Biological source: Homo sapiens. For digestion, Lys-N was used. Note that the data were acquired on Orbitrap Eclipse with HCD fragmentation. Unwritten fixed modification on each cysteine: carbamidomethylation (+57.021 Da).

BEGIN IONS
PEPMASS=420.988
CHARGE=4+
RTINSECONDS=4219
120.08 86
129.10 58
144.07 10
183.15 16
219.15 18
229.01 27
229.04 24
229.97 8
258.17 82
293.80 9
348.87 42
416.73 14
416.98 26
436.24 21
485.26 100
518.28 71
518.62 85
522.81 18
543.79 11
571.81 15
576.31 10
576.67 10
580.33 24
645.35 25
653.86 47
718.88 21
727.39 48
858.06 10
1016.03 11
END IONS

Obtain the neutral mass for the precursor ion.
Mass (neutral) 1679.923 Da, computed as (m/z − 1.00728) × 4.

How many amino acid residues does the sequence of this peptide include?
Number of residues: 13.

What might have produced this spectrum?
KVFFDLMREIRAR
Assignment confidence: 99%

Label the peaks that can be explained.
- 258.17: y4^2
- 522.81: y8^2
- 348.87: y8^3
- 580.33: y9^2
- 653.86: y10^2
- 436.24: y10^3
- 727.39: y11^2
- 485.26: y11^3
- 518.28: y12^3
- 571.81: y9-NH3^2
- 645.35: y10-NH3^2
- 718.88: y11-NH3^2
- 416.73: p-NH3^4
- 120.08: F immonium
- 416.98: p-NH3^4+i
- 518.62: y12^3+i

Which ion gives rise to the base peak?
The peak at m/z 485.26 is y11^3: the last 11 residues (FFDLMREIRAR), charge 3+.

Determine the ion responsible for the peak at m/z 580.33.
The ion y9^2 accounts for m/z 580.33: the last 9 residues (DLMREIRAR), charge 2+.

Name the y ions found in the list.
y4, y8, y9, y10, y11 and y12.